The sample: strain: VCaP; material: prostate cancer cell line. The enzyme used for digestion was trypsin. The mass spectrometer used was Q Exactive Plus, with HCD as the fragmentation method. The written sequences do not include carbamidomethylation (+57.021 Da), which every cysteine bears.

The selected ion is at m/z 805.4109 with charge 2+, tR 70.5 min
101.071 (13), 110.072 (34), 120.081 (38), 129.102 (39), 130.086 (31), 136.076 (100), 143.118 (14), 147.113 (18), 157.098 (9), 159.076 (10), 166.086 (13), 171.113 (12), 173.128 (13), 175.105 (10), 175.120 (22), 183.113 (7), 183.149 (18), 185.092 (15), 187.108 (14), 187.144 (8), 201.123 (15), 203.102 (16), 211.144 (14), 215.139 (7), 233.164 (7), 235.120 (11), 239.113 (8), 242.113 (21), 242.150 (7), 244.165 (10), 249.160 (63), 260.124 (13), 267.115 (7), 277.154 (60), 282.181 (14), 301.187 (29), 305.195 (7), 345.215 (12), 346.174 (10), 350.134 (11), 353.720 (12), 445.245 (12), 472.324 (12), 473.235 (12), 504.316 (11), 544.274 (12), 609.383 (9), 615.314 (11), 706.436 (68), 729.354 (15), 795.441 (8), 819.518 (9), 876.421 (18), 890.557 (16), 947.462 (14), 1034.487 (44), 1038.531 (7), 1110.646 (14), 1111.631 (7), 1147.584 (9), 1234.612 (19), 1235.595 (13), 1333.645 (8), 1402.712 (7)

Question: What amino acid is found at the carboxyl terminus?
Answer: K (lysine).

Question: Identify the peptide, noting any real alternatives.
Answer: YLVSISAFNAAGDGPK
Conf.: almost certain
Competing matches: none close

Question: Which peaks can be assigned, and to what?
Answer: y1 (147.113) | y2 (244.165) | y3 (301.187) | y5 (473.235) | y6 (544.274) | y7 (615.314) | y8 (729.354) | y9 (876.421) | y10 (947.462) | y11 (1034.487) | y12 (1147.584) | y13 (1234.612) | b2 (277.154) | y1-H2O (129.102) | y1-NH3 (130.086) | b4-H2O (445.245) | a2 (249.160) | internal SA (159.076) | internal SI-CO (173.128) | internal SI-H2O (183.113) | internal VS (187.108) | internal SI (201.123) | Imm-F (120.081) | Imm-Y (136.076)

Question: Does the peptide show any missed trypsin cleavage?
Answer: Missed cleavages: none.

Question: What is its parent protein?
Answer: Protein sidekick-1 (SDK1, Q7Z5N4), residues 1774 to 1789.

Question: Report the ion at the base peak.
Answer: m/z 136.076 is assigned as Imm-Y, that is, the immonium ion of tyrosine.